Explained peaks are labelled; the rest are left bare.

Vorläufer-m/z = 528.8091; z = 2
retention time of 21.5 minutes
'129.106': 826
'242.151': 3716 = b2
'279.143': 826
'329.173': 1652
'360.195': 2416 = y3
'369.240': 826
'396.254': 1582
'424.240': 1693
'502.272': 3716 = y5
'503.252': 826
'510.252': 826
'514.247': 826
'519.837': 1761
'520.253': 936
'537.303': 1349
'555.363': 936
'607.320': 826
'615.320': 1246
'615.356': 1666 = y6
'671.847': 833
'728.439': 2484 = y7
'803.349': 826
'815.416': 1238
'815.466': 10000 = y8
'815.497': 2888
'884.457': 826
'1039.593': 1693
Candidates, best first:
1) LQSIIAAGQR (prob. 99%)
Error: -4.8 ppm | Matched intensity: 49% | Cleavages seen: 5 of 9 | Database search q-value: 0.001 | From protein: Uncharacterized protein (T265_13055, A0A075AI56) | Location: 1553-1562

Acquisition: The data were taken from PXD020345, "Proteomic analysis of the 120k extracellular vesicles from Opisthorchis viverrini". The specimen is from Opisthorchis viverrini. Experimental condition: material: 120k extracellular vesicles from adult worm excretory/secretory products; medium: RPMI 1640 with 1% glucose; extract: surface peptides (trypsin shaving). Proteins were proteolysed with trypsin. The peptides were measured on TripleTOF 6600.